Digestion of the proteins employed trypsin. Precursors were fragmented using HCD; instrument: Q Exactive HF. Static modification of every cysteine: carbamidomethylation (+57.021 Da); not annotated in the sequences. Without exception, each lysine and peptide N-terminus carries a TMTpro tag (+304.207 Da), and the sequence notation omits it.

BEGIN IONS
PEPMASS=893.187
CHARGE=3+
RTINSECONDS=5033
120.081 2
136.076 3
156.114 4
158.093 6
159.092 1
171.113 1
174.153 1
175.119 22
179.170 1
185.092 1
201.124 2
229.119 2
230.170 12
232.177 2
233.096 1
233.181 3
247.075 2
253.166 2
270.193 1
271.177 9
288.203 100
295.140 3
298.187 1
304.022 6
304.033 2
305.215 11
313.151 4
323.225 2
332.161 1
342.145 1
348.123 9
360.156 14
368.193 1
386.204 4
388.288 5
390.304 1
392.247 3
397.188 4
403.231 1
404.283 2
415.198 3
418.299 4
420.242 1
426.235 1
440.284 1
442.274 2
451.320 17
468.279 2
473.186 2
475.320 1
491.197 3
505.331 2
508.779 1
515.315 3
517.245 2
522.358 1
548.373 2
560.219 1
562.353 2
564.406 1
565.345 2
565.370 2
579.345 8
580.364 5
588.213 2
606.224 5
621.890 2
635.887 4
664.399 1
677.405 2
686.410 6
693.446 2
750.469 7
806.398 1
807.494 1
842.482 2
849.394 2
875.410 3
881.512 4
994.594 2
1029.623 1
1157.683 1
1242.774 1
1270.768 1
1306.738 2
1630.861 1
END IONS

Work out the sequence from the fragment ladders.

Precursor at m/z 893.187 and 3+, hence neutral mass 2676.539 Da.

y series, read from the C-terminus, beginning at water plus a proton (19.018):
y1 451.320: +432.302 = K(+304.21)
y2 580.364: +129.044 = E
y3 693.446: +113.082 = L/I
y4 750.469: +57.023 = G
y5 881.512: +131.043 = M
y6 994.594: +113.082 = L/I
y ion 1306.738: +312.144 = a stretch that the mass alone does not identify
From: last y ion; to: whole peptide (MH+); difference: 1370.81 = a stretch that the mass alone does not identify

Series: b; read from: N-terminus; start: a proton (1.007):
b1 468.279: +467.272 = Y with the terminal +304.21
b3 1029.623: +561.344 = possibly E + K(+304.21) (order not shown)
b4 1157.683: +128.060 = Q
b5 1270.768: +113.085 = L/I

Given the precursor mass, the b ion at 1270.768 and the y ion at 1306.738 break bonds that are 101.05 apart: T

Putting the steps together: Y[gap 561.344]QLT[gap 312.144]LMGLEK. This is not a full sequence. L = Leu or Ile.

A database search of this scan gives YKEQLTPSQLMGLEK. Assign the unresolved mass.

K[TMTpro]E accounts for the 561.344 gap (calc. 561.345).
PSQ accounts for the 312.144 gap (calc. 312.143).
Calculated mass 2676.534 Da; observed 2676.539 Da.

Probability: 0.99
Peak assignments: 451.32 [y1 +K], 580.36 [y2 +E], 693.45 [y3 +L], 750.47 [y4 +G], 881.51 [y5 +M], 994.59 [y6 +L], 1306.74 [y9 +PSQ], 468.28 [b1 +Y], 1029.62 [b3 +KE], 515.32 [b3^2+], 1157.68 [b4 +Q], 579.35 [b4^2+], 1270.77 [b5 +L], 635.89 [b5^2+], 686.41 [b6^2+ +T], 842.48 [b9^2+ +PSQ], 562.35 [y2-H2O], 677.41 [b6-H2O^2+], 440.28 [a1], 1242.77 [a5], 136.08 [Y immonium], 305.22 [tag ion]